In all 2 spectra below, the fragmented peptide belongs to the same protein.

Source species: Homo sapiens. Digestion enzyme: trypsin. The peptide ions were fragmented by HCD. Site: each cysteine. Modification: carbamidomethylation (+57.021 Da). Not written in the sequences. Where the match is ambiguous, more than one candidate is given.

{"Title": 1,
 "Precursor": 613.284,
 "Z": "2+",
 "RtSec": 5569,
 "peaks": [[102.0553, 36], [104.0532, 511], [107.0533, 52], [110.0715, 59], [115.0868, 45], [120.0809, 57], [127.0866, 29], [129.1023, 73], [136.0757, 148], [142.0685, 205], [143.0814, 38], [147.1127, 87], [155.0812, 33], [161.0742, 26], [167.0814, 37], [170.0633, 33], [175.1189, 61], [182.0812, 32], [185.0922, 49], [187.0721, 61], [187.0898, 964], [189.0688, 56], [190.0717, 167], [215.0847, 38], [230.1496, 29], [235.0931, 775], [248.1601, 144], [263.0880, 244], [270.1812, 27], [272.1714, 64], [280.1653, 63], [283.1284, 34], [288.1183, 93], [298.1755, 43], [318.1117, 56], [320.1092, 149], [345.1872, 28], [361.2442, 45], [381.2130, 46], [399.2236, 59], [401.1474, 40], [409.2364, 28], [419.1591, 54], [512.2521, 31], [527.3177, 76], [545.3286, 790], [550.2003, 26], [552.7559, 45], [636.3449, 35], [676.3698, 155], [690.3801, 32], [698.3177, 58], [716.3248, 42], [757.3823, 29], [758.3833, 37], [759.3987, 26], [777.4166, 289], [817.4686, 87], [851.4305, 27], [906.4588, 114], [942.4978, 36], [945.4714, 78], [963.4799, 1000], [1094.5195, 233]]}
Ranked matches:
#1 MMGETMPSITK	0.99
Peak annotations: 963.4799 [y9] | 545.3286 [y5] | 235.0931 [a2] | 104.0532 [M immonium] | 777.4166 [y7] | 263.0880 [b2] | 1094.5195 [y10] | 676.3698 [y6] | 320.1092 [b3] | 248.1601 [y2] | 906.4588 [y8] | 288.1183 [int GET] | 147.1127 [y1] | 945.4714 [y9-18] | 527.3177 [y5-18] | 129.1023 [y1-18] | 280.1653 [int PSI-18] | 187.0721 [int GE] | 399.2236 [int PSIT] | 318.1117 [int MGE] | 189.0688 [int MG] | 419.1591 [int MGET] | 185.0922 [int PS] | 361.2442 [y3] | 298.1755 [int PSI] | 167.0814 [int PS-18] | 102.0553 [E immonium] | 230.1496 [y2-18] | 759.3987 [y7-18] | 550.2003 [b5] | 161.0742 [int MG-28]

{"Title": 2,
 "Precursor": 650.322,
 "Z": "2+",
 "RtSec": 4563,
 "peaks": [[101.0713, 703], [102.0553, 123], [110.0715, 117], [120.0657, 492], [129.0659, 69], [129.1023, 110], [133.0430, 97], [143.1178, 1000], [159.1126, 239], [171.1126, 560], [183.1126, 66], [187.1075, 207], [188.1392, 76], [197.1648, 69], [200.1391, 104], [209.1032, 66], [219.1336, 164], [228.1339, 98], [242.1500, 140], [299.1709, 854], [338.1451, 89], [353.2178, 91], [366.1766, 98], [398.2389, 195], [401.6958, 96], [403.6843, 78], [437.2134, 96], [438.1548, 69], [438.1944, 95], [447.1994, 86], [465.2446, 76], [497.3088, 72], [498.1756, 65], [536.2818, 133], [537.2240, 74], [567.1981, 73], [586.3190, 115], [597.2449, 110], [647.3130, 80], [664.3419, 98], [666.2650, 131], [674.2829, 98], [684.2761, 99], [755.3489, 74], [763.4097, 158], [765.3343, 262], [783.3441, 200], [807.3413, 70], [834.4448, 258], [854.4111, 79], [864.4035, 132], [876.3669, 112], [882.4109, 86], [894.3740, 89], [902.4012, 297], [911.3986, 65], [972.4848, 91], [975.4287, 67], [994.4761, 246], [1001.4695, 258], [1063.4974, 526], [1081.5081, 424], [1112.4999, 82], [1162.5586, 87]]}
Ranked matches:
#1 GLQVVEHACSVT	0.99
Peak annotations: 143.1178 [a2] | 299.1709 [b3] | 101.0713 [Q immonium] | 171.1126 [b2] | 1063.4974 [b10-18] | 120.0657 [y1] | 1081.5081 [b10] | 902.4012 [y8] | 834.4448 [b8] | 1001.4695 [y9] | 994.4761 [b9] | 159.1126 [int SV-28] | 187.1075 [int SV] | 398.2389 [b4] | 219.1336 [y2] | 763.4097 [b7] | 242.1500 [int LQ] | 102.0553 [y1-18] | 110.0715 [H immonium] | 200.1391 [int QV-28] | 228.1339 [int QV] | 366.1766 [int VEH] | 133.0430 [C(cam) immonium] | 437.2134 [int VEHA] | 338.1451 [int EHA] | 1162.5586 [b11-18] | 1112.4999 [y10-17] | 465.2446 [int VVEH] | 497.3088 [b5] | 209.1032 [int HA] | 498.1756 [int EHAC]

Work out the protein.
Methylmalonate-semialdehyde/malonate-semialdehyde dehydrogenase [acylating], mitochondrial (ALDH6A1, Q02252).

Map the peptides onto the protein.
GLQVVEHACSVT (141-152), MMGETMPSITK (155-165).

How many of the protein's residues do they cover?
4% (23 of 535 residues).